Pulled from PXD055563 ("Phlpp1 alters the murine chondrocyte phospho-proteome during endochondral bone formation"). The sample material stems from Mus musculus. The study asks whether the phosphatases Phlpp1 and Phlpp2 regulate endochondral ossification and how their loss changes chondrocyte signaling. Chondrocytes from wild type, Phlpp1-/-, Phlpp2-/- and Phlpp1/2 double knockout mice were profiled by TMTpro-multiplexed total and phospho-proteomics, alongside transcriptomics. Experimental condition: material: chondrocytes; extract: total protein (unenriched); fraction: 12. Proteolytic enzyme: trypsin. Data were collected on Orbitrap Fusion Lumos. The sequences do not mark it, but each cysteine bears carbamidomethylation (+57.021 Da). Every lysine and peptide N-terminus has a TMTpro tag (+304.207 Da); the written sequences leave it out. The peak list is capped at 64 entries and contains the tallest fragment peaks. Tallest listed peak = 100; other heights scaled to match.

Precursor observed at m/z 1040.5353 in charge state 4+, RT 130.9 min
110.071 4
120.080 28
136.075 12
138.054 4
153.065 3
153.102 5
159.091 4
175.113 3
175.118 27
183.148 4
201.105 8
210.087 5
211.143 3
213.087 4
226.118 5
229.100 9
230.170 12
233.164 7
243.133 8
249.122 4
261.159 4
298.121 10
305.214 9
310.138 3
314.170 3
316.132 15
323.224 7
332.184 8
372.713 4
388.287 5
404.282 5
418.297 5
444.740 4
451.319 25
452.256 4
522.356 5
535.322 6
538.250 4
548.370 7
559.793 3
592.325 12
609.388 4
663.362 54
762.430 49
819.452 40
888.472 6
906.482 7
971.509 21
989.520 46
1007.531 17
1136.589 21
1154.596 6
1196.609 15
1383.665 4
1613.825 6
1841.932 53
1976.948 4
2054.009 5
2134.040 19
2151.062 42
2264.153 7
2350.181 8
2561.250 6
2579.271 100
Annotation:
175.118: y1
1196.609: y9
1613.825: y12
1841.932: y14
2054.009: y16
2151.062: y17
2264.153: y18
2579.271: y21
592.325: b3
663.362: b4
762.430: b5
819.452: b6
906.482: b7
1007.531: b8
1154.596: b9
2134.040: y17-NH3
2561.250: y21-H2O
888.472: b7-H2O
989.520: b8-H2O
1136.589: b9-H2O
183.148: int. IP-CO
201.105: int. PM-CO
211.143: int. IP
213.087: int. PD
229.100: int. PM
233.164: int. FL-CO
243.133: int. LE
249.122: int. TF
261.159: int. FL
298.121: int. PMS-H2O
310.138: int. PPD
314.170: int. LEA
316.132: int. PMS
538.250: int. PPDVE
120.080: immonium F
136.075: immonium Y
305.214: cleaved tag
Proposed peptides: {"GTEAVGSTFLEAIPMSLPPDVEFNRPFLCILYDR": 0.90}
Mods: only the fixed ones | Molecular formula: C183[13C]7H293N43[15N]2O55S2 | Matched intensity: 80% | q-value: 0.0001 | Source protein: Alpha-1-antiproteinase (SERPINA1, P34955) | Residues: 366-399 | Species: Bos taurus | Precursor neutral mass: 4158.112 Da